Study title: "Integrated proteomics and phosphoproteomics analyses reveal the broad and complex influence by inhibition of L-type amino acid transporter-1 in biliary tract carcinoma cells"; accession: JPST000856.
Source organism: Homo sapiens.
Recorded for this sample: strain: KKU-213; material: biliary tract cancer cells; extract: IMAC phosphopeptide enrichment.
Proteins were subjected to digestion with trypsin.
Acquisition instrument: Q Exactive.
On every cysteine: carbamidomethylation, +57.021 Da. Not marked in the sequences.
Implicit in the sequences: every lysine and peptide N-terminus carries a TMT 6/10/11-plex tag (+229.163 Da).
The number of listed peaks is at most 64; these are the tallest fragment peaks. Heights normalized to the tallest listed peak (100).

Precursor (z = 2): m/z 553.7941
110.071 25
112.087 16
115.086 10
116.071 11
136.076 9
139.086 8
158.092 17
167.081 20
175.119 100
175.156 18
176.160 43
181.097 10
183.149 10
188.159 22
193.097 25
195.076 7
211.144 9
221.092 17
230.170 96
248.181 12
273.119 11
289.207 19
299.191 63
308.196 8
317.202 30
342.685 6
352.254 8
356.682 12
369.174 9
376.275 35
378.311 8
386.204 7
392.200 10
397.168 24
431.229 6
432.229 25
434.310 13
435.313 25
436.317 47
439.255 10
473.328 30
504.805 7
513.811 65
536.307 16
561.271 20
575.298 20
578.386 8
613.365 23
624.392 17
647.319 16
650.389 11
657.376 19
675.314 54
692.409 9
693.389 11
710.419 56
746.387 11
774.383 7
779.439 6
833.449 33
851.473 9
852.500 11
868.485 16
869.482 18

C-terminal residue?
It is arginine (R).

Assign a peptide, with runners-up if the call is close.
1) S[+79.9663]PPLLDR, probability 0.95

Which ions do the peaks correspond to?
175.119 (y(1)); 230.170 (intact tag); 710.419 (y(6)); 397.168 (b(1)); 613.365 (y(5)); 158.092 (y(1)-NH3); 536.307 (int PPLLD); 112.087 (R-NH3 immonium); 693.389 (y(6)-NH3); 273.119 (y(2)-NH3); 439.255 (int PLLD); 369.174 (a(1)); 692.409 (y(6)-H2O); 308.196 (int PPL); 386.204 (y(3)-NH3); 504.805 (prec-H3PO4²⁺)

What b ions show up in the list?
b1.

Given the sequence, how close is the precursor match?
Calculated m/z 553.7941 implies an error of +0.1 ppm.

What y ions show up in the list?
y1, y5 and y6.